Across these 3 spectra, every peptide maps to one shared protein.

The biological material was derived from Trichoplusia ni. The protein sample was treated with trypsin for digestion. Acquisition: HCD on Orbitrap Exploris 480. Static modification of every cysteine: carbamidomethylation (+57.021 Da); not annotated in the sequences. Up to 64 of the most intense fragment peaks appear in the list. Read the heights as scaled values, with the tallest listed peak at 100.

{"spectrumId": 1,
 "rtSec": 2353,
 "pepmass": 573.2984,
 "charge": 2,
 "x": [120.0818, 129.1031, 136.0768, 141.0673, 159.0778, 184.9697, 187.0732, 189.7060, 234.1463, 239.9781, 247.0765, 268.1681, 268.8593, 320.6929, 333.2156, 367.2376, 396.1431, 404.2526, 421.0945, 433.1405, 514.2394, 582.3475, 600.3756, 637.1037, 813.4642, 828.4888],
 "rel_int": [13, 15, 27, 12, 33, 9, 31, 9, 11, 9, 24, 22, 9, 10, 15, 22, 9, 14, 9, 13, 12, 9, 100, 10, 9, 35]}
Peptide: GEMDIPVAVSK
P(correct): 0.99
Alternatives: none
Matched peaks: 129.1031 = y1-18, 159.0778 = a2, 187.0732 = b2, 234.1463 = y2, 247.0765 = MD internal, 268.1681 = PVA internal, 333.2156 = y3, 367.2376 = PVAV internal, 404.2526 = y4, 433.1405 = b4, 600.3756 = y6, 828.4888 = y8

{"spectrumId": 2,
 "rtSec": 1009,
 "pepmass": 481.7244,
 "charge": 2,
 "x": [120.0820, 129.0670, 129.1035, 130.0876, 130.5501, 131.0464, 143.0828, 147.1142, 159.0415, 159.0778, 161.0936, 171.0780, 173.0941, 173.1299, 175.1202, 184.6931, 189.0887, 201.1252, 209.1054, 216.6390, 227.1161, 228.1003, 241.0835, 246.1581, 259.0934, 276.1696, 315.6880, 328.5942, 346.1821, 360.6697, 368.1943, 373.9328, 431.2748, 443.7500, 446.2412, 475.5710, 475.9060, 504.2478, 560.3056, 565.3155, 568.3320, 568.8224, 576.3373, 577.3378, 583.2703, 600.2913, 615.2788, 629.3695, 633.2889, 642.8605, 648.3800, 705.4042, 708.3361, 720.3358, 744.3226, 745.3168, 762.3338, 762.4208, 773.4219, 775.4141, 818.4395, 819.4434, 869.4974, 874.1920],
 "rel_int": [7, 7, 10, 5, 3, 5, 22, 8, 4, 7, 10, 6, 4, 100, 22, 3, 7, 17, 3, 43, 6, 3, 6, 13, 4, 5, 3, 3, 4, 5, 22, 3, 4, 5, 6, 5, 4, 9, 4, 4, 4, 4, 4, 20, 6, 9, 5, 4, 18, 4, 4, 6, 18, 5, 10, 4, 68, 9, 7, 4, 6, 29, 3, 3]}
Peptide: SIEEEEAR
P(correct): 0.98
Alternatives: none
Matched peaks: 173.1299 = a2, 175.1202 = y1, 201.1252 = b2, 246.1581 = y2, 504.2478 = y4, 615.2788 = y5-18, 633.2889 = y5, 744.3226 = y6-18, 762.3338 = y6

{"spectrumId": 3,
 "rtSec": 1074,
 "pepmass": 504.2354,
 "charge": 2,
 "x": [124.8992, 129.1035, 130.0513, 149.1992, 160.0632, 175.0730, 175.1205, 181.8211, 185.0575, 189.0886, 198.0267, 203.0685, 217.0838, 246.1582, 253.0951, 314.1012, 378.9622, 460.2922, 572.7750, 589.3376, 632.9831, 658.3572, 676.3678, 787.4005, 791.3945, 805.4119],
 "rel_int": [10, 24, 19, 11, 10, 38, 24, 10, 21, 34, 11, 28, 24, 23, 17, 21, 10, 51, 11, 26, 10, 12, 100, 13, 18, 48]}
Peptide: DSESETIAR
P(correct): 0.99
Alternatives: none
Matched peaks: 175.0730 = a2, 175.1205 = y1, 185.0575 = b2-18, 189.0886 = SE-28 internal, 203.0685 = b2, 217.0838 = SE internal, 246.1582 = y2, 314.1012 = b3-18, 460.2922 = y4, 589.3376 = y5, 658.3572 = y6-18, 676.3678 = y6, 787.4005 = y7-18, 805.4119 = y7

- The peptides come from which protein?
  procollagen-proline 4-dioxygenase (LOC113497383, A0A7E5VX81).

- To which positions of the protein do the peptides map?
  SIEEEEAR (258-265), GEMDIPVAVSK (305-315), DSESETIAR (396-404).

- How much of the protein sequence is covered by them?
  They cover 28 of 556 residues (5%).